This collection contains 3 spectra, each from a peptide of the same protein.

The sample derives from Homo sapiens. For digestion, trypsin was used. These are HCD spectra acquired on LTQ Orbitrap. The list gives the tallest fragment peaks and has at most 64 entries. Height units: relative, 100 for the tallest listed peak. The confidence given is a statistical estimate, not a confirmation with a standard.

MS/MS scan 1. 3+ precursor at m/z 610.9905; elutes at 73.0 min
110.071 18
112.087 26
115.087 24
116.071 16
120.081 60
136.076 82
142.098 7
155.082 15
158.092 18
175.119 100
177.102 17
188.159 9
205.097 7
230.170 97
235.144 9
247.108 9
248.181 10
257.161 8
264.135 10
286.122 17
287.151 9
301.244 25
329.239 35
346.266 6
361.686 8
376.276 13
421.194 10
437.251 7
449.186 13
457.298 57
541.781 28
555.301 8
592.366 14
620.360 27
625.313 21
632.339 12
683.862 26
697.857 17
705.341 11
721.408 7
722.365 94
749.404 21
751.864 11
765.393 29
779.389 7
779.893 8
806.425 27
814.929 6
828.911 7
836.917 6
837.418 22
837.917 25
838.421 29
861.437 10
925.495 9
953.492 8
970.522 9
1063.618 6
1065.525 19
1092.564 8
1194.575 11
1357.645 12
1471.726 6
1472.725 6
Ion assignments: [(175.119, "y1"), (437.251, "y3"), (625.313, "y5"), (722.365, "y6"), (361.686, "y6²⁺"), (541.781, "y9²⁺"), (751.864, "y12²⁺"), (329.239, "b1"), (457.298, "b2"), (620.360, "b3"), (749.404, "b4"), (806.425, "b5"), (953.492, "b6"), (555.301, "b7²⁺"), (632.339, "b9²⁺"), (697.857, "b10²⁺"), (779.389, "b11²⁺"), (158.092, "y1-NH3"), (257.161, "y2-NH3"), (705.341, "y6-NH3"), (861.437, "y7-NH3"), (1065.525, "y9-NH3"), (1194.575, "y10-NH3"), (1357.645, "y11-NH3"), (1092.564, "b7-NH3"), (301.244, "a1"), (592.366, "a3"), (721.408, "a4"), (925.495, "a6"), (155.082, "internal PG"), (177.102, "internal GF-CO"), (205.097, "internal GF"), (286.122, "internal PGM"), (449.186, "internal PGMY"), (112.087, "R-NH3 immonium"), (120.081, "F immonium"), (136.076, "Y immonium"), (230.170, "intact tag"), (779.893, "b11²⁺ isotope")]
Candidates, best first:
1. (tmt)-VQYEGFRPGMYVR - 99%

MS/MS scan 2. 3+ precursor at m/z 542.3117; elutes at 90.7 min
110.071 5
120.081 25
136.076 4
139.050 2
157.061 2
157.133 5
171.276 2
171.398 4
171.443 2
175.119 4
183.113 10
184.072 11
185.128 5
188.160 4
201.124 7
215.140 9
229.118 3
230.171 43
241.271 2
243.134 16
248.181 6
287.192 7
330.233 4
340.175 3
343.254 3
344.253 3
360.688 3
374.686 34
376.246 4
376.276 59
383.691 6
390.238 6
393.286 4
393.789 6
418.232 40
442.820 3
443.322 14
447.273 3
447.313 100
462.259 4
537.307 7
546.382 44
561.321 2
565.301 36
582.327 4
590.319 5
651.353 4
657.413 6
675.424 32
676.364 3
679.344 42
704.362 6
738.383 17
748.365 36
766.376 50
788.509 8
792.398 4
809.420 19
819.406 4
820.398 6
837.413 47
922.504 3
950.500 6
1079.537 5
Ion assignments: [(376.276, "y1"), (447.313, "y2"), (546.382, "y3"), (675.424, "y4"), (788.509, "y5"), (287.192, "b1"), (418.232, "b2"), (565.301, "b3"), (679.344, "b4"), (766.376, "b5"), (837.413, "b6"), (950.500, "b7"), (1079.537, "b8"), (657.413, "y4-H2O"), (748.365, "b5-H2O"), (819.406, "b6-H2O"), (390.238, "a2"), (537.307, "a3"), (651.353, "a4"), (738.383, "a5"), (809.420, "a6"), (922.504, "a7"), (157.133, "internal AL-CO"), (185.128, "internal AL"), (201.124, "internal EV-CO"), (215.140, "internal LE-CO"), (229.118, "internal EV"), (243.134, "internal LE"), (120.081, "F immonium"), (230.171, "intact tag")]
Candidates, best first:
1. (tmt)-GMFNSALEVAK(tmt) - 99%

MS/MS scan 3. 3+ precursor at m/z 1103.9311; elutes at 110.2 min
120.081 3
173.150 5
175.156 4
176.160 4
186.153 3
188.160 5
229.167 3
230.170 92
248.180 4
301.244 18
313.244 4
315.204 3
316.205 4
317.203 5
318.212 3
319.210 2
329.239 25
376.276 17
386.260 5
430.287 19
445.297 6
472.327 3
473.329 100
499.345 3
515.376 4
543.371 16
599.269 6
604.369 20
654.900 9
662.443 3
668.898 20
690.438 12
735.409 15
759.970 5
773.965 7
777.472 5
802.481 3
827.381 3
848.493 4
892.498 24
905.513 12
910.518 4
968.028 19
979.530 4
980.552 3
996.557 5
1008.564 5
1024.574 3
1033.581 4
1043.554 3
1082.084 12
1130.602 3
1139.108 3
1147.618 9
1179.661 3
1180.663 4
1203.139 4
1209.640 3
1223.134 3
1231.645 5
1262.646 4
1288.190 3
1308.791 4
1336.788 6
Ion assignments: [(376.276, "y1"), (473.329, "y2"), (604.369, "y3"), (735.409, "y4"), (848.493, "y5"), (905.513, "y6"), (1033.581, "y7"), (1147.618, "y8"), (1262.646, "y9"), (1209.640, "y18²⁺"), (329.239, "b1"), (430.287, "b2"), (543.371, "b3"), (690.438, "b4"), (777.472, "b5"), (892.498, "b6"), (979.530, "b7"), (1336.788, "b8"), (668.898, "b8²⁺"), (773.965, "b10²⁺"), (802.481, "b11²⁺"), (910.518, "b13²⁺"), (968.028, "b14²⁺"), (1024.574, "b15²⁺"), (1082.084, "b16²⁺"), (1139.108, "b17²⁺"), (1203.139, "b18²⁺"), (1231.645, "b19²⁺"), (1288.190, "b20²⁺"), (1223.134, "b19-NH3²⁺"), (301.244, "a1"), (515.376, "a3"), (662.443, "a4"), (1308.791, "a8"), (445.297, "internal SK(tmt)"), (599.269, "internal PLGSED"), (120.081, "F immonium"), (230.170, "intact tag")]
Candidates, best first:
1. (tmt)-VTLFSDSK(tmt)PLGSEDIDNQGLMMPK(tmt) - 99%

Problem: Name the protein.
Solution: Ribosome biogenesis protein BMS1 homolog (BMS1, Q14692).

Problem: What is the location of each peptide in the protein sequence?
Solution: VTLFSDSKPLGSEDIDNQGLMMPK (392-415), VQYEGFRPGMYVR (875-887), GMFNSALEVAK (1045-1055).

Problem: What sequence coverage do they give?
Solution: The peptides cover 48 of the 1282 residues, i.e. 4%.